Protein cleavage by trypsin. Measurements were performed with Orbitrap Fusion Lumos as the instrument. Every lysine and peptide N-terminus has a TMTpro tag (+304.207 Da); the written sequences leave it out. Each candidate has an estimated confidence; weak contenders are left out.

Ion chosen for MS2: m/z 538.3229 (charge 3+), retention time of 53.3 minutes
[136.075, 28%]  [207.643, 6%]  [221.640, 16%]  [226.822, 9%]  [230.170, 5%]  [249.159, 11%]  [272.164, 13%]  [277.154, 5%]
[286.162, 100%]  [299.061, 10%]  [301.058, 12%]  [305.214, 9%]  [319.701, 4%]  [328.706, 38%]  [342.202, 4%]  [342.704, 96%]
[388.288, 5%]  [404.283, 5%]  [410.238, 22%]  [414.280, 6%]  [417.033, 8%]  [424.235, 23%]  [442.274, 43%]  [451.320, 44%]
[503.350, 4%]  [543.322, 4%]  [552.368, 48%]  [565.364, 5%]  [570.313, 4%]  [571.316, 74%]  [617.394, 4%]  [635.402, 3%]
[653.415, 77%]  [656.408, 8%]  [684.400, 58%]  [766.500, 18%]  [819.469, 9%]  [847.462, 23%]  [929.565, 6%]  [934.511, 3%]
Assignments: 451.320 y(1) +K | 552.368 y(2) +T | 653.415 y(3) +T | 766.500 y(4) +I | 929.565 y(5) +Y | 442.274 b(1) +H | 221.640 b(1)++ | 571.316 b(2) +E | 286.162 b(2)++ | 684.400 b(3) +L | 342.704 b(3)++ | 847.462 b(4) +Y | 424.235 b(4)++ | 635.402 y(3)-H2O | 277.154 b(2)-H2O++ | 414.280 a(1) | 543.322 a(2) | 656.408 a(3) | 819.469 a(4) | 136.075 imm(Y) | 305.214 intact tag
Likeliest peptide: HELYITTK
Conf.: 99%
Calculated mass: 1611.9481 Da
Intensity explained: 80%
Cleavages seen: 7 of 7